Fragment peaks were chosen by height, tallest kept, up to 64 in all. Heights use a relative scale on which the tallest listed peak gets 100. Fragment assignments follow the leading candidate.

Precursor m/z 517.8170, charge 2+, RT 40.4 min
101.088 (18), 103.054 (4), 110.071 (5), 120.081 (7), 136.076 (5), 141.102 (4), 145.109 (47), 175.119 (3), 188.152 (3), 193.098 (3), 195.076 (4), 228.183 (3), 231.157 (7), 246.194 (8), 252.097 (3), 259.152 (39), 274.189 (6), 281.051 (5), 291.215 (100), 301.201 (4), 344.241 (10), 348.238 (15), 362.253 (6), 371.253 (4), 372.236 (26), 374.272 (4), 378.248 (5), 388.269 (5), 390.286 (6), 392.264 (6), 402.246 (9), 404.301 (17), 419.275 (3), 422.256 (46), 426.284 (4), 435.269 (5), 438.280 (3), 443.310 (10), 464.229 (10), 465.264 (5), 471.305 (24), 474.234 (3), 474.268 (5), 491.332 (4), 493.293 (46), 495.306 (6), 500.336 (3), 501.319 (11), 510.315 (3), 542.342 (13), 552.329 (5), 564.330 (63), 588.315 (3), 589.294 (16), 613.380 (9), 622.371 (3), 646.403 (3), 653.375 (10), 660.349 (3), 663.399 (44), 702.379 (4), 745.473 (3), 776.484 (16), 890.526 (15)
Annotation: 291.215 y1, 422.256 y2, 493.293 y3, 564.330 y4, 663.399 y5, 776.484 y6, 259.152 b1, 372.236 b2, 471.305 b3, 542.342 b4, 613.380 b5, 274.189 y1-NH3, 231.157 a1, 344.241 a2, 443.310 a3, 145.109 intact tag
Likeliest peptide: (+144.10)-NIVAAMK(+144.10)
Est. probability: 99%
Modifications: an iTRAQ 4-plex tag on the N-terminus and an iTRAQ 4-plex tag on K7; Elemental formula: C40[13C]6H83N11[15N]2O11S; Mass error: -0.3 ppm; Backbone bonds with an ion: 6 of 6; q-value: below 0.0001; Source protein: Flavin reductase (NADPH) (BLVRB, P30043); Residues: 93-99

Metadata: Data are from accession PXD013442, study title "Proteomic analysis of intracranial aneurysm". The biological source of the sample is Homo sapiens. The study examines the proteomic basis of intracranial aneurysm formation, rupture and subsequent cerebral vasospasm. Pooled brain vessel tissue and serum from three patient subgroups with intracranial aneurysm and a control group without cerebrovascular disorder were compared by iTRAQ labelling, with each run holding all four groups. Conditions of this sample: material: brain vessel tissue; groups in itraq mix: control and three intracranial aneurysm subgroups (pooled). Enzyme: trypsin. Run on LTQ Orbitrap, fragmented with HCD.